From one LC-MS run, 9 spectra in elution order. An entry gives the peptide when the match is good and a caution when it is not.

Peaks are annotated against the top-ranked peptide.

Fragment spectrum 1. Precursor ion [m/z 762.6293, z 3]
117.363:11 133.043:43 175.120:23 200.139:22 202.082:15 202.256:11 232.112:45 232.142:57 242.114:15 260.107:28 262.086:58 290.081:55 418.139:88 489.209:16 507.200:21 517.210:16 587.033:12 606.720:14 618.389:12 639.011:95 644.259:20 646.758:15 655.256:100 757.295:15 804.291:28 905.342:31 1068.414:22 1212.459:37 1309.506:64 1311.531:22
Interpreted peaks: [(175.120, "y1 +R"), (232.142, "y2 +G"), (507.200, "y4 +C[+57.0215]D"), (644.259, "y5 +H"), (804.291, "y6 +C[+57.0215]"), (905.342, "y7 +T"), (1212.459, "y10 +GSY"), (1309.506, "y11 +P"), (655.256, "y11++"), (290.081, "b2 +C[+57.0215]E"), (418.139, "b3 +Q"), (517.210, "b4 +V"), (133.043, "a1"), (262.086, "a2"), (202.082, "internal-NS"), (232.112, "internal-VC[+57.0215]-CO"), (242.114, "internal-SPG"), (260.107, "internal-VC[+57.0215]")]
Putative IDs: {"C[+57.0215]EQVC[+57.0215]VNSPGSYTC[+57.0215]HC[+57.0215]DGR": 0.99}
Modifications: carbamidomethylation on C1, carbamidomethylation on C5, carbamidomethylation on C14 and carbamidomethylation on C16
Elemental formula: C88H136N30O34S4
Calculated mass: 2284.8718 Da
Error: -2.5 ppm
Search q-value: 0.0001

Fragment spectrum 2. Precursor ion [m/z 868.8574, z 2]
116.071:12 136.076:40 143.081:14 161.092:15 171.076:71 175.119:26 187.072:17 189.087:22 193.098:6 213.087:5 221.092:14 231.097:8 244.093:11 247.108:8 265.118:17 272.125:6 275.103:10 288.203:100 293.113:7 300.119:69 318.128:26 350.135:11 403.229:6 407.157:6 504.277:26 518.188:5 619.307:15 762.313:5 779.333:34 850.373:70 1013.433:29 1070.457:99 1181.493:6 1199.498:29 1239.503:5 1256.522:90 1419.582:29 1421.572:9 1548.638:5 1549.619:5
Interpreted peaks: [(175.119, "y1 +R"), (288.203, "y2 +L"), (403.229, "y3 +D"), (504.277, "y4 +T"), (619.307, "y5 +D"), (779.333, "y6 +C[+57.0215]"), (850.373, "y7 +A"), (1013.433, "y8 +Y"), (1070.457, "y9 +G"), (1199.498, "y10 +E"), (1256.522, "y11 +G"), (1419.582, "y12 +Y"), (1548.638, "y13 +E"), (189.087, "b2 +ST"), (318.128, "b3 +E"), (762.313, "y6-NH3"), (1181.493, "y10-H2O"), (1239.503, "y11-NH3"), (171.076, "b2-H2O"), (300.119, "b3-H2O"), (161.092, "a2"), (187.072, "internal-GE"), (193.098, "internal-YG-CO"), (213.087, "internal-TE-H2O"), (221.092, "internal-YG"), (231.097, "internal-TE"), (244.093, "internal-GEG"), (265.118, "internal-EY-CO"), (275.103, "internal-EY-H2O"), (293.113, "internal-EY"), (350.135, "internal-EYG"), (407.157, "internal-YGEG"), (136.076, "imm Y")]
Putative IDs: {"STEYGEGYAC[+57.0215]DTDLR": 0.99}
Modifications: carbamidomethylation on C10
Elemental formula: C71H105N19O30S
Calculated mass: 1735.6995 Da
Error: +0.4 ppm
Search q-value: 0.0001

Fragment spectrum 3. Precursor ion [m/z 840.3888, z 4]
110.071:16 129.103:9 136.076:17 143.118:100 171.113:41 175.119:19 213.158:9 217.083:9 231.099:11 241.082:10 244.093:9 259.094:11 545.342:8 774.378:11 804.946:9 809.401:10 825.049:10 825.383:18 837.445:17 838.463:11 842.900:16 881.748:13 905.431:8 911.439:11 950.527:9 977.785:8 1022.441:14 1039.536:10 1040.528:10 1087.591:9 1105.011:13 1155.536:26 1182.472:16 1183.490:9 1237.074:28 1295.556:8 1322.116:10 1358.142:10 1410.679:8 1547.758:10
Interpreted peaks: [(175.119, "y1 +R"), (545.342, "y5"), (837.445, "y7 +YE"), (950.527, "y8 +L"), (1087.591, "y9 +H"), (1410.679, "y11 +YC[+57.0215]"), (1547.758, "y12 +H"), (774.378, "y12++"), (842.900, "y13++ +H"), (911.439, "y14++ +H"), (1105.011, "y17++ +C[+57.0215]NL"), (1155.536, "y18++ +T"), (1237.074, "y19++ +Y"), (825.049, "y19+++"), (1322.116, "y21++ +GL"), (881.748, "y21+++"), (905.431, "y22+++ +A"), (171.113, "b2 +AV"), (143.118, "a2"), (217.083, "internal-TD"), (231.099, "internal-ET"), (241.082, "internal-EE-H2O"), (244.093, "internal-DAG"), (259.094, "internal-EE"), (110.071, "imm H"), (136.076, "imm Y"), (825.383, "y19+++ isotope")]
Putative IDs: {"AVEETDAGLYTC[+57.0215]NLHHHYC[+57.0215]HLYESLAVR": 0.99}
Modifications: carbamidomethylation on C12 and carbamidomethylation on C19
Elemental formula: C146H216N42O46S2
Calculated mass: 3357.5295 Da
Error: -1.0 ppm
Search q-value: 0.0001

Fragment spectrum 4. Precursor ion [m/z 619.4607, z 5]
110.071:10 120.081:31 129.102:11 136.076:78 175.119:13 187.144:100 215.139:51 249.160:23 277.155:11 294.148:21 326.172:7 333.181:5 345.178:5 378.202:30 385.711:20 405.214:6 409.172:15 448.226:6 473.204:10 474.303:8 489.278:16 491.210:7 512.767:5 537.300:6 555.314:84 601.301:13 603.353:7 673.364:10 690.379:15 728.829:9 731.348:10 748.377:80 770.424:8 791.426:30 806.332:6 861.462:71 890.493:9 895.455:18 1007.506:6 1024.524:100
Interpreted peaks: [(175.119, "y1 +R"), (895.455, "y8"), (448.226, "y8++"), (728.829, "y12++"), (110.071, "imm H"), (120.081, "imm F"), (136.076, "imm Y")]
Putative IDs: {"FFTDYGC[+57.0215]DMEQGSVC[+57.0215]TYHPGAVHC[+57.0215]VR": 0.60}
Likely co-fragmented peptide: GTQEQDFYVTSETVVR (3+, m/z 620.30): y4 474.303, y6 690.379, y7 791.426, b7 806.332, y8 890.493

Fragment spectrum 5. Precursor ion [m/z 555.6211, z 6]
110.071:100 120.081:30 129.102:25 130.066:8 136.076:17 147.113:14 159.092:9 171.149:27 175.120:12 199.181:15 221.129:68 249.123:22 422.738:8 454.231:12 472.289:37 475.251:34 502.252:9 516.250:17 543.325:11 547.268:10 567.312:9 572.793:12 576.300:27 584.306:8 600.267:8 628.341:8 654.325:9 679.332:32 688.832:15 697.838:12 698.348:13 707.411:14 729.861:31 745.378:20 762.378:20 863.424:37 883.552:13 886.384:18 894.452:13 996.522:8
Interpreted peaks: [(147.113, "y1 +K"), (707.411, "y6"), (422.738, "y7++ +H"), (729.861, "y12++"), (572.793, "b10++"), (129.102, "y1-H2O"), (745.378, "b13-H2O++"), (110.071, "imm H"), (136.076, "imm Y")]
Putative IDs: {"LPDERGPLEHLYSLHIPNC[+57.0215]DKHGLYNLK": 0.60}

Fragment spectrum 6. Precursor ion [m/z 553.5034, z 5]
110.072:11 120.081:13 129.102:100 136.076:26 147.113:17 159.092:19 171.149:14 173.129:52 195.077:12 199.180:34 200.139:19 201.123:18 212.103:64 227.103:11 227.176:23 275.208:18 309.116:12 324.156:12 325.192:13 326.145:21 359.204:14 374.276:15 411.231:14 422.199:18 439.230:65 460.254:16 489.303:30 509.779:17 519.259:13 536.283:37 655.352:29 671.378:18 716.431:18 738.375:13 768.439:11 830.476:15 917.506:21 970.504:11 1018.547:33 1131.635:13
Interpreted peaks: [(147.113, "y1 +K"), (275.208, "y2 +K"), (374.276, "y3 +V"), (489.303, "y4 +D"), (716.431, "y6 +NI"), (830.476, "y7 +N"), (917.506, "y8 +S"), (1018.547, "y9 +T"), (509.779, "y9++"), (1131.635, "y10 +L"), (212.103, "b2 +NP"), (326.145, "b3 +N"), (439.230, "b4 +L"), (536.283, "b5 +P"), (129.102, "y1-H2O"), (671.378, "y12-NH3++"), (195.077, "b2-NH3"), (309.116, "b3-NH3"), (422.199, "b4-NH3"), (519.259, "b5-NH3"), (173.129, "internal-TV-CO"), (199.180, "internal-IL-CO"), (201.123, "internal-TV"), (227.103, "internal-PE"), (227.176, "internal-IL"), (324.156, "internal-PPE")]
Putative IDs: {"NPNLPPETVDSLKNILTSNNIDVKK": 0.99}
Modifications: none
Elemental formula: C120H203N33O41
Calculated mass: 2762.4814 Da
Error: -0.3 ppm
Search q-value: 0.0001

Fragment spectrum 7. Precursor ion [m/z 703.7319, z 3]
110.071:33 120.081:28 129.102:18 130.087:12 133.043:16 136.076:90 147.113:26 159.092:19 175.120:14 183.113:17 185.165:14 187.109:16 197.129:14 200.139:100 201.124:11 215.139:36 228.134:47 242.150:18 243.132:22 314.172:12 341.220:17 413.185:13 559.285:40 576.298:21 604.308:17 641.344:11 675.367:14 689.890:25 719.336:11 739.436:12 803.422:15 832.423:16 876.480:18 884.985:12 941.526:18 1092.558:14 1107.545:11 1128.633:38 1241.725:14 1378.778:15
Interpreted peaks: [(147.113, "y1 +K"), (1128.633, "y10"), (1241.725, "y11 +L"), (1378.778, "y12 +H"), (689.890, "y12++"), (739.436, "y13++ +V"), (884.985, "y15++ +QY"), (941.526, "y16++ +I"), (228.134, "b2 +NL"), (341.220, "b3 +I"), (129.102, "y1-H2O"), (130.087, "y1-NH3"), (876.480, "y15-NH3++"), (200.139, "a2"), (242.150, "internal-IQ"), (110.071, "imm H"), (136.076, "imm Y")]
Putative IDs: {"NLIQYVHLGQEGIRDLIK": 0.90}
Modifications: none
Elemental formula: C95H157N27O27
Calculated mass: 2108.1742 Da
Error: -0.2 ppm
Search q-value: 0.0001

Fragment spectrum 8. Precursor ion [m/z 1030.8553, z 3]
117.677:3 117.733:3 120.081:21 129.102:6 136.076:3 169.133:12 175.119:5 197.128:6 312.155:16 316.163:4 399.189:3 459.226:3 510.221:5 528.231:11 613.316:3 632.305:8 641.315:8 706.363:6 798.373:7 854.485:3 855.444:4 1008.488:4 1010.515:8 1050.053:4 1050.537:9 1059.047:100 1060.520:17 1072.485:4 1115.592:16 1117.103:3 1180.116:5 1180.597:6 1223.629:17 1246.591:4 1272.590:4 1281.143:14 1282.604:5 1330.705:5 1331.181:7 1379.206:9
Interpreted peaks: [(175.119, "y1 +R"), (798.373, "y8"), (632.305, "y12++"), (855.444, "y16++"), (1010.515, "y19++ +PNV"), (1059.047, "y20++ +P"), (1115.592, "y21++ +L"), (1180.116, "y22++ +E"), (1223.629, "y23++ +S"), (1281.143, "y24++ +D"), (1379.206, "y26++ +PV"), (459.226, "y5-H2O"), (1246.591, "y12-NH3"), (1050.053, "y20-H2O++"), (1050.537, "y20-NH3++"), (316.163, "b3-H2O"), (169.133, "internal-PV-CO"), (197.128, "internal-PV"), (312.155, "internal-PVD"), (399.189, "internal-PVDS"), (528.231, "internal-PVDSE"), (641.315, "internal-PVDSEL"), (120.081, "imm F")]
Putative IDs: {"VSFPVDSELPPNVSVFIPPRDSFSGSGTR": 0.90}
Modifications: none
Elemental formula: C139H212N36O44
Calculated mass: 3089.5458 Da
Error: -0.6 ppm
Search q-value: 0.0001

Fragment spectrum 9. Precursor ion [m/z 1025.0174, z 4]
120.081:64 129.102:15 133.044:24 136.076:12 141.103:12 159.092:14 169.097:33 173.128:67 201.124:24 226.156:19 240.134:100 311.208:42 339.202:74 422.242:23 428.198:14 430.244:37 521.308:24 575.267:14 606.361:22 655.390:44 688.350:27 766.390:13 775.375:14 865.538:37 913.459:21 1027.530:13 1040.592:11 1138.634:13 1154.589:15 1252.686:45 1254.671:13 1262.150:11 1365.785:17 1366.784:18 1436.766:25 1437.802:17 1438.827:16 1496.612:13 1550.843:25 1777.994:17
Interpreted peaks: [(430.244, "y3 +PWK"), (655.390, "y5 +PK"), (865.538, "y7 +PL"), (1138.634, "y9 +LC[+57.0215]"), (1252.686, "y10 +N"), (1365.785, "y11 +I"), (1550.843, "y13 +NA"), (1777.994, "y15 +NL"), (1262.150, "y22++"), (1154.589, "y31+++"), (201.124, "b2 +TV"), (129.102, "y1-H2O"), (422.242, "b5-H2O"), (521.308, "b6-H2O"), (173.128, "a2"), (141.103, "internal-PA-CO"), (169.097, "internal-PA"), (226.156, "internal-PK"), (240.134, "internal-PAA"), (339.202, "internal-VPAA"), (428.198, "internal-PGIC[+57.0215]"), (575.267, "internal-PGIC[+57.0215]F"), (688.350, "internal-PGIC[+57.0215]FL"), (120.081, "imm F"), (133.044, "imm C(cam)"), (159.092, "imm W"), (1366.784, "y11 isotope")]
Putative IDs: {"TVPAAVPGIC[+57.0215]FLSGGM[+15.9949]SEEDATLNLNAINLC[+57.0215]PLPKPWK": 0.90}
Modifications: carbamidomethylation on C10, oxidation on M16 and carbamidomethylation on C31
Elemental formula: C182H290N46O55S3
Calculated mass: 4096.0472 Da
Error: -1.6 ppm
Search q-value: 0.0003

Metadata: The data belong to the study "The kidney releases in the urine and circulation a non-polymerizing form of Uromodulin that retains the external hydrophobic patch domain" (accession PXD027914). Species sampled: Homo sapiens. The protease used was trypsin. Frag. method: HCD.